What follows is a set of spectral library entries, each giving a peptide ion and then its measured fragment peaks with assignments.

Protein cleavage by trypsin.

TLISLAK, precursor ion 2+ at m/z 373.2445
101.07[10%]
116.07[1%]
120.08[6%]
123.12[3%]
129.10[20%] (y1-H2O+)
130.08[9%]
136.08[2%]
143.12[6%]
147.11[19%] (y1+)
157.13[3%]
169.13[3%]
173.13[13%]
175.12[4%]
183.13[4%]
185.14[3%]
187.14[100%] (a2+)
197.13[2%] (b2-H2O+)
199.17[10%]
201.12[13%] (y2-NH3+)
215.14[18%] (b2+)
218.15[20%] (y2+)
219.14[3%]
227.17[3%]
244.13[2%]
260.20[3%]
272.15[4%]
285.01[15%]
287.01[20%]
296.20[11%]
314.21[7%] (y3-NH3+)
331.23[8%] (y3+)
355.08[28%]
357.07[21%]
385.24[3%] (int ISLA)
403.25[3%]
418.27[28%] (y4+)
500.31[8%]
503.28[2%]
516.34[4%]
531.35[56%] (y5+)
545.36[4%]
631.36[7%]
644.44[8%] (y6+)
Certainty: confident, 99%

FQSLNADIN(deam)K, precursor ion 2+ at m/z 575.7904
103.11[8%]
110.07[15%]
112.08[2%]
120.08[100%] (Imm-F)
129.10[46%]
136.08[7%]
141.09[2%]
143.11[4%]
147.11[17%]
156.12[5%]
159.08[3%]
165.10[36%]
169.10[3%]
171.10[6%]
175.11[7%]
181.07[2%]
183.13[3%]
187.13[4%]
199.12[5%]
201.12[8%]
203.10[6%]
204.13[2%]
207.11[2%]
217.10[4%]
226.12[5%]
229.12[3%] (int DI)
231.13[3%]
242.12[11%]
244.13[8%]
251.11[3%]
259.11[11%] (b2-NH3+)
262.14[19%] (y2+)
276.13[18%] (b2+)
284.15[2%]
298.13[3%]
301.12[6%]
314.17[6%]
316.15[3%]
345.16[4%] (b3-H2O+)
347.22[3%]
363.17[7%] (b3+)
375.22[12%] (y3+)
386.20[3%] (y7-NH3++)
414.20[4%] (int LNAD)
483.22[4%]
490.25[6%] (y4+)
497.25[3%]
501.24[11%]
557.29[8%]
561.29[7%] (y5+)
614.32[4%]
675.34[11%] (y6+)
788.42[7%] (y7+)
838.43[4%]
875.45[36%] (y8+)
908.53[4%]
985.50[5%] (y9-H2O+)
986.49[9%] (y9-NH3+)
1131.59[3%]
Certainty: confident, 99%

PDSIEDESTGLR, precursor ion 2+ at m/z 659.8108
110.07[3%]
120.08[23%]
127.09[5%]
129.10[13%]
136.08[11%]
141.10[8%]
147.11[11%]
157.13[4%]
169.10[7%]
173.13[8%]
175.12[6%] (y1+)
186.12[54%]
199.14[6%]
201.12[7%]
213.09[28%]
214.12[11%]
219.13[2%]
223.22[8%]
227.10[4%]
227.14[37%]
255.13[100%]
276.17[3%]
282.11[10%] (b3-H2O+)
294.18[22%]
300.12[26%] (b3+)
316.15[2%] (int DSI)
322.21[4%]
334.14[4%]
343.12[3%]
345.24[3%]
368.22[31%]
385.21[6%]
395.19[5%] (b4-H2O+)
439.26[17%]
457.25[10%]
464.29[6%]
474.22[5%]
516.25[4%]
533.31[10%] (y5+)
545.26[7%] (y10-NH3++)
565.33[5%]
652.37[16%]
662.34[18%] (y6+)
767.39[29%]
777.37[25%] (y7+)
880.48[33%]
888.40[6%] (y8-H2O+)
906.42[53%] (y8+)
951.51[47%]
957.51[10%]
1019.50[14%] (y9+)
1064.60[26%]
1104.58[22%]
1106.53[37%] (y10+)
1221.56[34%] (y11+)
1300.60[5%]
Certainty: confident, 99%